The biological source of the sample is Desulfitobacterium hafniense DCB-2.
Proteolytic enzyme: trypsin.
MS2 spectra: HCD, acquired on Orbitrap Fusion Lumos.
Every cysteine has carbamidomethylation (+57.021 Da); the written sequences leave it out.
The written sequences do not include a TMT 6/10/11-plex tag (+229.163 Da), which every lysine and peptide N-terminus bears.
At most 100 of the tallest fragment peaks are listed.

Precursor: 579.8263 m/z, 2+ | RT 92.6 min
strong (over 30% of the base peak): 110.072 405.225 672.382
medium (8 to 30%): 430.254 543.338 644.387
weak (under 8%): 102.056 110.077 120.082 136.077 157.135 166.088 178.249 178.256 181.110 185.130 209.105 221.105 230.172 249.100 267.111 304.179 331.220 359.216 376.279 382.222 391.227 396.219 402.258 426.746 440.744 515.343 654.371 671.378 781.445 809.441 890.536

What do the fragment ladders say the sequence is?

Converting the precursor at m/z 579.8263 (2+) to neutral mass gives 1157.638 Da.

Stepping through the b ions from the N-terminus, beginning from a proton (1.007):
b1 359.216: +358.209 = E with the terminal +229.16
b2 430.254: +71.038 = A
b3 543.338: +113.084 = L/I
b4 672.382: +129.044 = E
b5 809.441: +137.059 = H
From the last b ion to the whole peptide (MH+ - H2O): 331.19 = a gap, not read here

Result: EALEH[gap 331.19], incomplete where a mass is shown. L is written for L/I.

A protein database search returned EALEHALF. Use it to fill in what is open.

ALF accounts for the 331.19 gap (calc. 331.190).
The whole peptide comes to 1157.628 Da, against 1157.638 measured.

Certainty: 99%
Fragment annotation: {"E immonium": 102.056, "H immonium": 110.072, "F immonium": 120.082, "internal AL-CO": 157.135, "y1": 166.088, "internal HA-CO": 181.110, "internal AL": 185.130, "internal HA": 209.105, "tag ion": 230.172, "internal EH-H2O": 249.100, "internal EH": 267.111, "a1": 331.220, "b1": 359.216, "b5-H2O^2+": 396.219, "a2": 402.258, "b5^2+": 405.225, "b2": 430.254, "b6^2+": 440.744, "a3": 515.343, "b3": 543.338, "a4": 644.387, "b4-H2O": 654.371, "b4": 672.382, "a5": 781.445, "b5": 809.441}